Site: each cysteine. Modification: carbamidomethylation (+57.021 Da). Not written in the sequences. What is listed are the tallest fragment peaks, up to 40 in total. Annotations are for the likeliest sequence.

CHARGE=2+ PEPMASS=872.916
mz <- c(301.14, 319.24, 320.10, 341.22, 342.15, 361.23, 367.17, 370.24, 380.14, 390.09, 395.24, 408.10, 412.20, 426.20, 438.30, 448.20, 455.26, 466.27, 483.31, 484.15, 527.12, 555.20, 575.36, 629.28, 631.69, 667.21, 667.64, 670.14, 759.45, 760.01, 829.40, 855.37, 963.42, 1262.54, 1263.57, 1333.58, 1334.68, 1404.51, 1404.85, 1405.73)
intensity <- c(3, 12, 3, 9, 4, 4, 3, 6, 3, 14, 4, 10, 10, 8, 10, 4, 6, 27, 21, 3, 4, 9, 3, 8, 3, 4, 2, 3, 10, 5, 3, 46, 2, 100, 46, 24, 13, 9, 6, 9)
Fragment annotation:
y3	361.23
y5	575.36
y9	963.42
y12	1262.54
y12^2+	631.69
y13	1333.58
y14	1404.51
y15^2+	759.45
b3	341.22
b4	412.20
b5	483.31
b4-NH3	395.24
b5-NH3	466.27
a5	455.26
b5 M+1	484.15
y12 M+1	1263.57
y13 M+1	1334.68
Plausible peptides:
1. NLLAAPSDDEGSTIDAR (99%)
Mods: none
Formula: C71H117N21O30
Explained intensity: 62%
Bond coverage: 7 of 16
Source protein: t-SNARE coiled-coil homology domain-containing protein (AB1Y20_010987, A0AB34IN70)
Species: Prymnesium parvum
Measured neutral mass: 1743.817 Da

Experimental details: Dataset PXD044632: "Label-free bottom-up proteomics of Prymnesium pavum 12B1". The origin of the sample is Prymnesium parvum. Sample conditions: strain: 12B1; material: lyophilized cell pellet; extract: tryptic peptides (urea/SDS lysate). Protein cleavage by trypsin. Fragmentation: CID; instrument: Orbitrap Fusion. Fragment tolerance: 0.5 m/z.